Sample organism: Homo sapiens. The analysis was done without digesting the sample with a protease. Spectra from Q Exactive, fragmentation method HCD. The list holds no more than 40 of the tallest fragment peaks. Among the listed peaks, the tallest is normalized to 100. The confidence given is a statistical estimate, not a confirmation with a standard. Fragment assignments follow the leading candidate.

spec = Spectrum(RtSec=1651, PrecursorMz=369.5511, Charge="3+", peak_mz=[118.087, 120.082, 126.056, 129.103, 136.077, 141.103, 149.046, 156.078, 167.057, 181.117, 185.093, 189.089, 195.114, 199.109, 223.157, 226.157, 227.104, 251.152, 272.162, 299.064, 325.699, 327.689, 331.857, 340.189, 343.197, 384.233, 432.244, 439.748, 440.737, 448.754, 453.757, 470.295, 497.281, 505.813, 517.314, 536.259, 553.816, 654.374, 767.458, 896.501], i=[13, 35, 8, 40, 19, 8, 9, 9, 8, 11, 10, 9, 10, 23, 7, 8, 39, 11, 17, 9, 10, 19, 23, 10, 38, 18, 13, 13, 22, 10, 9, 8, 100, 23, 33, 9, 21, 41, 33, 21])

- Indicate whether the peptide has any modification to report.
  No.

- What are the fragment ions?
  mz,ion
517.314,y4
654.374,y5
327.689,y5^2
767.458,y6
384.233,y6^2
896.501,y7
448.754,y7^2
497.281,y8^2
331.857,y8^3
340.189,b3
439.748,y7-H2O^2

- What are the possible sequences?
  LPELHQRTI
Chance of being right: 99%
Could also be: none